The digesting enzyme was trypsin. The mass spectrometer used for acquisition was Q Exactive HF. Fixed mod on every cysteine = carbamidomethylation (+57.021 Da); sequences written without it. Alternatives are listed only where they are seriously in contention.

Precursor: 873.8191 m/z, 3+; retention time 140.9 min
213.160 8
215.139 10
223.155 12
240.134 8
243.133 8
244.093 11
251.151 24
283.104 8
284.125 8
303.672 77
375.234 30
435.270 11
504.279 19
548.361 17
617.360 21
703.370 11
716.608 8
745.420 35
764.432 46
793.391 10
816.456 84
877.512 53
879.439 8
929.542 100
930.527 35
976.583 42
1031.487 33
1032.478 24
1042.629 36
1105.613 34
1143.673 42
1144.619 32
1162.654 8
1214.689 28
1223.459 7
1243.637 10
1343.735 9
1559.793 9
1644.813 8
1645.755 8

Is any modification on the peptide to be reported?
None to report.

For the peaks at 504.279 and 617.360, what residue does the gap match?
The observed gap, 113.081, agrees with the residue mass of leucine or isoleucine (L/I), 113.084.

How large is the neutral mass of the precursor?
Neutral mass: 2618.435 Da; formula: (m/z − 1.00728) × 3.

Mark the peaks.
y8 929.542, y7 816.456, b8 877.512, b7 764.432, b9 976.583, y10 1143.673, y9 1042.629, y6 745.420, b10 1105.613, b11-H2O 1144.619, y3 375.234, b2 251.151, y5 617.360, y4 504.279, b5 548.361, a2 223.155, b13 2+ 703.370, NE internal 244.093, b4 435.270, LT internal 215.139, b15-H2O 1559.793, y12 1343.735, LV internal 213.160, IE internal 243.133, b11 1162.654

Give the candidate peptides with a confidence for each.
HLIALTDLVEGNEATILAQIESIR (prob. 99%)

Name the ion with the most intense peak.
At m/z 929.542: y8, corresponding to the last 8 residues (LAQIESIR), charge 1+.

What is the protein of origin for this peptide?
DNA polymerase III subunit alpha (IGS65_002345, A0AAX1K3L9), residues 874 to 897.

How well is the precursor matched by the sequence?
The calculated value is m/z 873.8166, and the resulting error is +2.9 ppm.

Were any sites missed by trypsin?
It has none.